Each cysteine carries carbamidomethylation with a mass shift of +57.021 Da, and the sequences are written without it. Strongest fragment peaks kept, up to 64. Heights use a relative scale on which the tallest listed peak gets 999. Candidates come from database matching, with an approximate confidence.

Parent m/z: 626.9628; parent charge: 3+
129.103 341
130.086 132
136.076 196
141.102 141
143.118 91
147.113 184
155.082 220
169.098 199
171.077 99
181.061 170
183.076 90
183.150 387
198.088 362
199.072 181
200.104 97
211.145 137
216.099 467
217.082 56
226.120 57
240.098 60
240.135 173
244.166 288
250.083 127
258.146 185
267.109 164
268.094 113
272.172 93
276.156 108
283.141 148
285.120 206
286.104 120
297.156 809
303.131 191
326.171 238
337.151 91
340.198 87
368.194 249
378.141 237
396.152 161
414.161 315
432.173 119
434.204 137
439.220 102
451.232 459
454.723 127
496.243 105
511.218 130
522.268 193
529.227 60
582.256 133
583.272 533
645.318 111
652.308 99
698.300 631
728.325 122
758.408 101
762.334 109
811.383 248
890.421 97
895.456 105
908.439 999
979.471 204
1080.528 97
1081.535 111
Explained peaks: y1-H2O+ 129.103 | y1-NH3+ 130.086 | Y immonium 136.076 | int PA-CO 141.102 | y1+ 147.113 | int PA 169.098 | int PL-CO 183.150 | int SQ-H2O 198.088 | b2-H2O+ 199.072 | int AQ 200.104 | int PL 211.145 | int SQ 216.099 | b2+ 217.082 | int QP 226.120 | y2-H2O+ 258.146 | y2+ 276.156 | int SSQ-H2O 285.120 | b3-H2O+ 286.104 | int QPA 297.156 | int SSQ 303.131 | int PLD 326.171 | int PAQA 368.194 | b4-H2O+ 414.161 | b4+ 432.173 | y3+ 439.220 | y8++ 454.723 | y4+ 496.243 | b5-H2O+ 511.218 | b5+ 529.227 | b6-H2O+ 582.256 | y5+ 583.272 | y6+ 698.300 | b7+ 728.325 | y7+ 811.383 | y8-H2O+ 890.421 | y8+ 908.439 | y9+ 979.471 | y10+ 1080.528 | y10+ 13C 1081.535
Proposed peptide: ESSQPAQATAPLDSGYEK
Probability: 0.99
Modifications: none
Formula: C79H123N21O32
Theoretical neutral mass: 1877.8643 Da
Error: +1.2 ppm
Backbone bonds with an ion: 14 of 17
Observed mass: 1877.867 Da

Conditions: The origin of the sample is Homo sapiens. The data were collected using HCD fragmentation.